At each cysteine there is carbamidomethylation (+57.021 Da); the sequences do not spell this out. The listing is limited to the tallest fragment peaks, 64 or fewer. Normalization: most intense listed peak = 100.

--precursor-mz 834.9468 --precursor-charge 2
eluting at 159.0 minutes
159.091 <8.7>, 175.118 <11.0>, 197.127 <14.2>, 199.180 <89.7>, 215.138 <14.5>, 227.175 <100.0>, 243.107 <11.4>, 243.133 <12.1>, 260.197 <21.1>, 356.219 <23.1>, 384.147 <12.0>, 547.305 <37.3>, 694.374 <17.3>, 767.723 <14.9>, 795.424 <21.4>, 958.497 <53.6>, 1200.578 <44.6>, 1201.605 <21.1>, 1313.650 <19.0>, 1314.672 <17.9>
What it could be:
  LLEINQYTFATDIK, 99%
Modified residues: none; Calculated mass: 1667.8770 Da; Cleavages seen: 8 of 13; Residues the ladder does not order: N5-Q6, A10-D12, I13-K14
Marked peaks: a2+ at 199.18 | internal LE-CO at 215.14 | b2+ at 227.18 | internal NQ at 243.11 | internal LE at 243.13 | y2+ at 260.20 | b3+ at 356.22 | y5+ at 547.31 | y6+ at 694.37 | y7+ at 795.42 | y8+ at 958.50 | y10+ at 1200.58 | y11+ at 1313.65

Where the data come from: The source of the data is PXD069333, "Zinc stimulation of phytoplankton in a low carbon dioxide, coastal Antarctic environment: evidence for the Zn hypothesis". Conditions of this sample: organism: marine phytoplankton community (marine metagenome); material: seawater particulate biomass on GFF filter; setting: coastal Antarctic surface ocean, shipboard incubation. Digest: trypsin. MS used: Orbitrap Fusion.